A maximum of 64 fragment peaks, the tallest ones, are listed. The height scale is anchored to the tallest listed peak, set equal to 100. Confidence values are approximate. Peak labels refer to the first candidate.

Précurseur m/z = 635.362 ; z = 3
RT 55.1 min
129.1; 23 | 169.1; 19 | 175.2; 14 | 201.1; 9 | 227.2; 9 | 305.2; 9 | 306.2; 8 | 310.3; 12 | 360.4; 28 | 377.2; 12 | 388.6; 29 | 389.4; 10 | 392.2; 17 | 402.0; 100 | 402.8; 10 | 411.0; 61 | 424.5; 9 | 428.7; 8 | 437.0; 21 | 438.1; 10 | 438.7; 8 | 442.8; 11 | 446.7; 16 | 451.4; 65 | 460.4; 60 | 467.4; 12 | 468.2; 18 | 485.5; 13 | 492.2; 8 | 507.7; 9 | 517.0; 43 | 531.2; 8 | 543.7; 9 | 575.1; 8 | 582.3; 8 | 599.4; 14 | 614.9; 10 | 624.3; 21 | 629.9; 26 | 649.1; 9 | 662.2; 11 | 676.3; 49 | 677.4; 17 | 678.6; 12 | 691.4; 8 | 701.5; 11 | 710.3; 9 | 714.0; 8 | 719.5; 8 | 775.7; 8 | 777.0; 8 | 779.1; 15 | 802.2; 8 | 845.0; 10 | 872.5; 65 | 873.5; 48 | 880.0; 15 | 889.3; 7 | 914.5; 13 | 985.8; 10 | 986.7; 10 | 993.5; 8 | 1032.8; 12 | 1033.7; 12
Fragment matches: y3 +TEK (377.2), y6 +PAM (676.3), y8 +PV (872.5), y9 +L (985.8), y12^2 +HTV (662.2), y13^2 +P (710.3), b5 (485.5), b6 +P (582.3), b7 +H (719.5), b8^2 +T (411.0), b9^2 +V (460.4), b10 +L (1032.8), b10^2 (517.0), b12^2 +PV (614.9), y1-H2O (129.1), b2-NH3 (169.1), b5-H2O (467.4), b9-H2O^2 (451.4), b7-H2O or y13-H2O^2 (701.5), y6 iso1 (677.4)
Top hit: KGVSLPHTVLPVPAMTEK (prob. 0.99)
Chemical formula: C86H146N22O24S
Calculated mass: 1903.0601 Da
Share of listed intensity explained: 44%
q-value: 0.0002
Taxon: Methylorubrum extorquens
Order not shown by the fragments: K1-L5, P11-V12, P13-M15, T16-K18

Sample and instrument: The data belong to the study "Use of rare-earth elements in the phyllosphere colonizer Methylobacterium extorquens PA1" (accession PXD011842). The sample derives from Methylorubrum extorquens PA1. Sample details: strain: PA1; material: bacterial cells. For digestion, trypsin was used. The peptide ions were fragmented by HCD; the mass spectrometer was Orbitrap Fusion. Fragments were measured at unit resolution, so match them within 0.5 m/z.